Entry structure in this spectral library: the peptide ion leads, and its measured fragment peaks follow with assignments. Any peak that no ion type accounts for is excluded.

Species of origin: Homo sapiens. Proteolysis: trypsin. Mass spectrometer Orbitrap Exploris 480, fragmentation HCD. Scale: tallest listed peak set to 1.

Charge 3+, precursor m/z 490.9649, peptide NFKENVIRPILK
129.102,1.000 (y1-H2O)
120.081,0.588 (F immonium)
234.124,0.431 (a2)
130.086,0.412 (y1-NH3)
147.113,0.380 (y1)
605.386,0.368 (y10^2)
541.343,0.182 (y9^2)
1081.673,0.151 (y9)
952.626,0.149 (y8)
739.517,0.141 (y6)
532.331,0.130 (y9-H2O^2)
260.197,0.092 (y2)
596.871,0.092 (y10-NH3^2)
453.283,0.083 (y11^3 13C)
626.436,0.079 (y5)
501.279,0.078 (b8^2)
678.922,0.077 (y11^2)
549.809,0.072 (b9^2)
452.949,0.061 (y11^3)
1064.661,0.059 (y9-NH3)
1063.658,0.059 (y9-H2O)
485.288,0.052 (precursor-NH3^3)
838.590,0.046 (y7)
262.119,0.046 (b2)
Confidence: 99%